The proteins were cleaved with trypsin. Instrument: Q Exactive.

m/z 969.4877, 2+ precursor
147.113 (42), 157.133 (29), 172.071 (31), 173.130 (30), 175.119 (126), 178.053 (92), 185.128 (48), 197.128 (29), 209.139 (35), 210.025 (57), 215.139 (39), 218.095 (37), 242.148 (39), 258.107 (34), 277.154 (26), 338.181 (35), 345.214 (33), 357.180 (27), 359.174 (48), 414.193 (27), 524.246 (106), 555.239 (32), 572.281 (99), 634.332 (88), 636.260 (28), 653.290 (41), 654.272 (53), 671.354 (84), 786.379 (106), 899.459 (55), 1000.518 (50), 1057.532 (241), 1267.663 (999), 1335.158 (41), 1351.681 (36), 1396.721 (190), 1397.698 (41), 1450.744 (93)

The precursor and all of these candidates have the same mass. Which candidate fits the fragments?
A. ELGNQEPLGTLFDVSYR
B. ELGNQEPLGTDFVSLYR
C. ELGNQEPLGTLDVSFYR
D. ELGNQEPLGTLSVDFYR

Best fit: C
Series b and y, matched ions: 10 for A, 9 for B, 12 for C and 10 for D.

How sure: firm, 99%
Annotation:
mz,ion
172.07,internal-GN
175.12,y1
215.14,a2
258.11,internal-QE
338.18,y2
414.19,b4
524.25,b5-H2O
572.28,y4
634.33,y11++
653.29,b6-H2O
654.27,b6-NH3
671.35,y5
786.38,y6
899.46,y7
1000.52,y8
1057.53,y9
1267.66,y11
1396.72,y12